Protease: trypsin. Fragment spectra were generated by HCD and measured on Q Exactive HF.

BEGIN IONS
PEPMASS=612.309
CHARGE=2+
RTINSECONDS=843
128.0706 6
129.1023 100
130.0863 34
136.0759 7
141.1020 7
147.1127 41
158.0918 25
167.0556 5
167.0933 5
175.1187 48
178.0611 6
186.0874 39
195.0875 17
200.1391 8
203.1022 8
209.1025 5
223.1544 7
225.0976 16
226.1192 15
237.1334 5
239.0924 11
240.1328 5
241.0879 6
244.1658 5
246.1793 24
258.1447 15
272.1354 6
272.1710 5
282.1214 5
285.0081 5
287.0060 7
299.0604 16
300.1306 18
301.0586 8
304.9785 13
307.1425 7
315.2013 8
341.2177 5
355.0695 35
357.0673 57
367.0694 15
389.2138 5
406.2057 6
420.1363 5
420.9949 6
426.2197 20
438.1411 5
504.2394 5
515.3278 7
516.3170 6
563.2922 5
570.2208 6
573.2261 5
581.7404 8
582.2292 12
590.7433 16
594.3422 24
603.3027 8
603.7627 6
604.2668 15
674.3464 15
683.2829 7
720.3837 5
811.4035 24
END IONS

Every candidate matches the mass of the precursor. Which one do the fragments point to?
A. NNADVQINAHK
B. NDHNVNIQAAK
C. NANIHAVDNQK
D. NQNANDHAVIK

C

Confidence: near certain, 99%
Annotated peaks: 129.1023 y1-H2O; 130.0863 y1-NH3; 147.1127 y1; 158.0918 a2; 186.0874 b2; 258.1447 y2-NH3; 272.1354 a3; 282.1214 b3-H2O; 300.1306 b3; 389.2138 y3; 406.2057 y7^2; 504.2394 y4; 603.3027 y5; 674.3464 y6; 720.3837 b7; 811.4035 y7